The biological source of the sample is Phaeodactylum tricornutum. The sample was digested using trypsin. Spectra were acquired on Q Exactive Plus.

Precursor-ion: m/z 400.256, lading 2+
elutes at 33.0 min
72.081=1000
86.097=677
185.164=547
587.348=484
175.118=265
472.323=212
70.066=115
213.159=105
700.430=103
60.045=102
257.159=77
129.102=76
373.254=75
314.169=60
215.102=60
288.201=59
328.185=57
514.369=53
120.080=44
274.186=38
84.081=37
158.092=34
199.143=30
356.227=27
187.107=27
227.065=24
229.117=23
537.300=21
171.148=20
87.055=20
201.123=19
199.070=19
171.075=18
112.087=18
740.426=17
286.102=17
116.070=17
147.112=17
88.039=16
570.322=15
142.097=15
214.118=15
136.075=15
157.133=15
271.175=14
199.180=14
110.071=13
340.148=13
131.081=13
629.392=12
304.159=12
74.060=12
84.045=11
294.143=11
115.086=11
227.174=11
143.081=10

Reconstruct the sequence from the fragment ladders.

Converting the precursor at m/z 400.256 (2+) to neutral mass gives 798.497 Da.

Reading the y ions from the C-terminus, with water plus a proton (19.018) as the start:
y1 175.118: +156.100 = R
y2 274.186: +99.068 = V
y3 373.254: +99.068 = V
y4 472.323: +99.069 = V
y5 587.348: +115.025 = D
y6 700.430: +113.082 = L/I
What is left from the last y ion to MH+: 99.07 = V

The b-ion series, read from the N-terminus, with a start of 1.007 (one proton):
b2 213.159: +212.152 = a mass that would fit L/I + V
b3 328.185: +115.026 = D

The peptide comes out as VLDVVVR, calculated mass 798.496 Da. The mass differences alone cannot distinguish L from I.

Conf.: confident
Assignments:
- 175.118: y1
- 274.186: y2
- 373.254: y3
- 472.323: y4
- 587.348: y5
- 700.430: y6
- 213.159: b2
- 328.185: b3
- 158.092: y1-NH3
- 257.159: y2-NH3
- 356.227: y3-NH3
- 570.322: y5-NH3
- 185.164: a2
- 171.148: internal VV-CO
- 187.107: internal DV-CO
- 199.143: internal VV
- 201.123: internal LD-CO
- 215.102: internal DV
- 229.117: internal LD
- 314.169: internal DVV
- 72.081: V immonium
- 86.097: L/I immonium
- 88.039: D immonium
- 112.087: R-NH3 immonium